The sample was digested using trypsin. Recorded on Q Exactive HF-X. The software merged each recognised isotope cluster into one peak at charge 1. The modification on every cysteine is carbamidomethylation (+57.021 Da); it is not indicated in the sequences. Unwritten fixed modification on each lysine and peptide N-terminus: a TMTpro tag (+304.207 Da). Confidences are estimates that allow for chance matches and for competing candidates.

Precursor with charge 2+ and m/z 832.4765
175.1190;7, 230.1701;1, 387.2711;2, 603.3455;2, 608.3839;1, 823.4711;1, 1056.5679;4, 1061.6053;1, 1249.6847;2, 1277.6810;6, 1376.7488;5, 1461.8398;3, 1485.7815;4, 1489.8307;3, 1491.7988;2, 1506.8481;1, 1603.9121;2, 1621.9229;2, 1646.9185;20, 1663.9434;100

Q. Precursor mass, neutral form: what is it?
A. Computed: 1662.938 Da. Method: (m/z − 1.00728) × 2.

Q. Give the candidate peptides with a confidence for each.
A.
1. FRPLNESEVIR (near certain, 99%)

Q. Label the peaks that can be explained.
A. 175.1190: y1 | 387.2711: y3 | 603.3455: y5 | 608.3839: b2 | 823.4711: parent-H2O^2+ | 1056.5679: y9 | 1061.6053: b6 | 1249.6847: a8 | 1277.6810: b8 | 1376.7488: b9 | 1461.8398: a10 | 1489.8307: b10 | 1663.9434: parent

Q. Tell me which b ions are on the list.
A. b2, b6, b8, b9 and b10.